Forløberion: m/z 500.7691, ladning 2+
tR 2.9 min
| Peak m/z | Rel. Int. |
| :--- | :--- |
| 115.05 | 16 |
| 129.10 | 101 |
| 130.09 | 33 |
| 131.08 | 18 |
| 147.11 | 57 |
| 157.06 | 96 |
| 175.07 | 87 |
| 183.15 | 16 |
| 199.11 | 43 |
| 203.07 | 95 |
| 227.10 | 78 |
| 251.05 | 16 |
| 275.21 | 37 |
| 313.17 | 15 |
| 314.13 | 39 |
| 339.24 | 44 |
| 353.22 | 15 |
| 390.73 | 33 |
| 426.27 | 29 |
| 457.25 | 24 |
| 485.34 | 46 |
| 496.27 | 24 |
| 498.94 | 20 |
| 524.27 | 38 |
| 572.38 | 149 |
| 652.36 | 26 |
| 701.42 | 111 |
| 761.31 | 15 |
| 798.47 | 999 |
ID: SDPESPIKK (0.99)
Chemical formula: C43H73N11O16
Monoisotopic mass: 999.5237 Da
Cleavages seen: 7 of 8
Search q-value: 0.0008
Precursor neutral mass: 999.524 Da
Residues whose order the peaks leave open: P6-I7
What each peak is: 147.11 = y1, 275.21 = y2, 485.34 = y4, 572.38 = y5, 701.42 = y6, 798.47 = y7, 457.25 = y8 2+, 203.07 = b2, 129.10 = y1-H2O, 130.09 = y1-NH3, 390.73 = y7-H2O 2+, 175.07 = a2, 199.11 = internal PE-CO, 227.10 = internal PE, 314.13 = internal PES, 339.24 = internal PIK, 426.27 = internal SPIK, 524.27 = internal PESPI, 652.36 = internal PESPIK

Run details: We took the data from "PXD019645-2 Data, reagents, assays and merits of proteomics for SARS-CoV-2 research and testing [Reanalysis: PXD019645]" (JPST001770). Proteolytic enzyme: trypsin. Which instrument? Orbitrap Fusion Lumos.